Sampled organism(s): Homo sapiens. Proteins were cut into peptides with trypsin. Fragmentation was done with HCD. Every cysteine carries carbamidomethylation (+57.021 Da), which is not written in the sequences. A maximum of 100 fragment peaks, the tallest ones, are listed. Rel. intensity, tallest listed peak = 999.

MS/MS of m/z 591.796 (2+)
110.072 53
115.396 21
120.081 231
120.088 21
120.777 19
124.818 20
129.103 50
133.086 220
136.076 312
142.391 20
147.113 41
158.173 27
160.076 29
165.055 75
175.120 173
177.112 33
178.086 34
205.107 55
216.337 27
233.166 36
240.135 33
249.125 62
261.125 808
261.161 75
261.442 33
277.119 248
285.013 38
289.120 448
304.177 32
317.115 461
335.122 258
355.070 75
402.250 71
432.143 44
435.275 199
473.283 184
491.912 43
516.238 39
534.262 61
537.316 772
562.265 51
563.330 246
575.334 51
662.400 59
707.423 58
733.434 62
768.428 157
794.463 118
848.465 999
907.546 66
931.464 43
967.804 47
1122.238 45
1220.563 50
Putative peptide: [Acetyl]-YEDAVQFIR
Probability: 99%
Other candidates: none in contention
Mods: acetylation on the N-terminus | Formula: C54H79N13O17 | Observed mass: 1181.577 Da | Residues the ladder does not order: Y1-E2, F7-I8
Peak labels:
| m/z | ion |
|---|---|
| 175.120 | y1 +R |
| 435.275 | y3 +FI |
| 563.330 | y4 +Q |
| 662.400 | y5 +V |
| 733.434 | y6 +A |
| 848.465 | y7 +D |
| 335.122 | b2 +[Acetyl]-YE |
| 317.115 | b2-H2O |
| 432.143 | b3-H2O |
| 178.086 | a1 |
| 233.166 | int. FI-CO |
| 261.161 | int. FI |
| 120.081 | imm. F |
| 136.076 | imm. Y |